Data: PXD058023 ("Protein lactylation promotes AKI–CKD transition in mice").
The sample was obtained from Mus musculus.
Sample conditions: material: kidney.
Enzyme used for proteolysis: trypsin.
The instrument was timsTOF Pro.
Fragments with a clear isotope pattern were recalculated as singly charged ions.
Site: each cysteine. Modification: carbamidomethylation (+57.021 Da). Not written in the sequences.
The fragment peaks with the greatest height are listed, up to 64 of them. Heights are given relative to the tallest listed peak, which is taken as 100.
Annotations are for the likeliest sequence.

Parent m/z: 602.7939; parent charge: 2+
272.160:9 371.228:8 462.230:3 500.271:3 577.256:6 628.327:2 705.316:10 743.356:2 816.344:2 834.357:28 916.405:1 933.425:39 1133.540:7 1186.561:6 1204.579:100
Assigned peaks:
1204.58  precursor
933.43  y8
834.36  y7
705.32  y6
272.16  b2
371.23  b3
1133.54  y9
577.26  y5
500.27  b4
462.23  y4
816.34  y7-H2O
628.33  b5
743.36  b6
916.41  y8-NH3
Putative IDs:
#1 AK(lac)VEQDSEAR - 0.90
Modified residues: lactylation on K2 | Mass error: +0.1 ppm | Cleavages seen: 6 of 9 | Species: Mus musculus | Neutral mass: 1203.573 Da | Residues whose order the peaks leave open: S7-R10